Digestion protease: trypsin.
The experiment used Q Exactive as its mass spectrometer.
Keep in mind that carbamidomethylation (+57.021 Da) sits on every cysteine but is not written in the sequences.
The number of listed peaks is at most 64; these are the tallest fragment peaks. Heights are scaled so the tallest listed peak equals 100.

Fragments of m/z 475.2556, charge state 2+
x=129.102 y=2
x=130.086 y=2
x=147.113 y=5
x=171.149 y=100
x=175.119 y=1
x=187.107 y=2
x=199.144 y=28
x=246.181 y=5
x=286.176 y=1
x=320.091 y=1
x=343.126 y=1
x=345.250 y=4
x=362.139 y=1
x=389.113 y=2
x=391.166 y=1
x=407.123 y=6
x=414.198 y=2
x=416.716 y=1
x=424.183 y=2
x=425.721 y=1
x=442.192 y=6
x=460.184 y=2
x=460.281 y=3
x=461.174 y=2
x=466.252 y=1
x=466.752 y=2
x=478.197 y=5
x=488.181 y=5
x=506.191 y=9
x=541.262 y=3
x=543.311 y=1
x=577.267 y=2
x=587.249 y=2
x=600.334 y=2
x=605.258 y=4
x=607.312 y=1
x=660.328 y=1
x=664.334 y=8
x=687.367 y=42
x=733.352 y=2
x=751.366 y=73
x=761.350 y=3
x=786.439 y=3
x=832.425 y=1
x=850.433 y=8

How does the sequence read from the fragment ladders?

The neutral mass calculated from the precursor m/z 475.2556 and charge 2+ is 948.497 Da.

y series | from C-terminus | start H2O + H+ (19.018):
y1 147.113: +128.095 = K
y2 246.181: +99.068 = V
y3 345.250: +99.069 = V
y4 460.281: +115.031 = D
y5 607.312: +147.031 = M(+15.99)
y6 664.334: +57.022 = G
y7 751.366: +87.032 = S
y8 850.433: +99.067 = V
Last y ion to MH+: 99.07 = V

With a proton (1.007) as the starting point, the b ladder from the N-terminus reads:
b2 199.144: +198.137 = possibly V + V
b3 286.176: +87.032 = S
b? 605.258: +319.082 = an unresolved gap
The whole peptide (MH+ - H2O) lies 326.24 above the last b ion, matching an unresolved gap

Assigned peptide VVSGM[Oxidation]DVVK, theoretical mass 948.495 Da.

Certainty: near certain
Annotation: 129.102 y1-H2O | 130.086 y1-NH3 | 147.113 y1 | 171.149 a2 | 187.107 internal VS | 199.144 b2 | 246.181 y2 | 286.176 b3 | 320.091 internal GM[Oxidation]D | 345.250 y3 | 362.139 internal M[Oxidation]DV | 391.166 internal VSGM[Oxidation] | 407.123 internal SGM[Oxidation]D | 416.716 y8-H2O^2+ | 425.721 y8^2+ | 460.281 y4 | 466.252 precursor-H2O^2+ | 541.262 b6-CH4SO | 543.311 y5-CH4SO | 577.267 a6 | 587.249 b6-H2O | 600.334 y6-CH4SO | 605.258 b6 | 607.312 y5 | 664.334 y6 | 687.367 y7-CH4SO | 733.352 y7-H2O | 751.366 y7 | 786.439 y8-CH4SO | 832.425 y8-H2O | 850.433 y8